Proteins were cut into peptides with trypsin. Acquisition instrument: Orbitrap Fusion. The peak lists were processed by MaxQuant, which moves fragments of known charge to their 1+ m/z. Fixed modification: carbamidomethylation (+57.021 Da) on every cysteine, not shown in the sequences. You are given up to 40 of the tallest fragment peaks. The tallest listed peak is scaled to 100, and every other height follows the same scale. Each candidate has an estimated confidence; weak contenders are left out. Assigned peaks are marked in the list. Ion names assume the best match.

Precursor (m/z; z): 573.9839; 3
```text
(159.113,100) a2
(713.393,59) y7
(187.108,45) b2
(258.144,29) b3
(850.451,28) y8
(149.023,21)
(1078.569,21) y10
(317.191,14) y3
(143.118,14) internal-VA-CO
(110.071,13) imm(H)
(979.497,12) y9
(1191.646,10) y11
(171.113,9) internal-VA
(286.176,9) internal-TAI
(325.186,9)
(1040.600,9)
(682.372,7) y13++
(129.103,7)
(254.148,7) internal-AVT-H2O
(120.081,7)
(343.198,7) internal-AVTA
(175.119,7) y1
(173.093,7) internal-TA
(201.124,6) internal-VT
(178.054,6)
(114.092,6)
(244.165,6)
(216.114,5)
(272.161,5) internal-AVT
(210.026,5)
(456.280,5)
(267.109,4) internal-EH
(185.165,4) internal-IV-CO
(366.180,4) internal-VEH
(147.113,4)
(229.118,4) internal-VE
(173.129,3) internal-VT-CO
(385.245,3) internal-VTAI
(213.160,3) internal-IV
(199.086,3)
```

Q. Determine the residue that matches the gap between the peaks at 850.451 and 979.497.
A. The gap comes to 129.046. The residue that fits is glutamate (E), residue mass 129.043.

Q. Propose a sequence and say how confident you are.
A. SVAVTAIVEHPALDAAR, very strong

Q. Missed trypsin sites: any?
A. It has none.

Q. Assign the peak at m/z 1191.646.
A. m/z 1191.646 represents y11, namely the last 11 residues (IVEHPALDAAR), charge 1+.

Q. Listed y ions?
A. y1, y3, y7, y8, y9, y10, y11 and y13.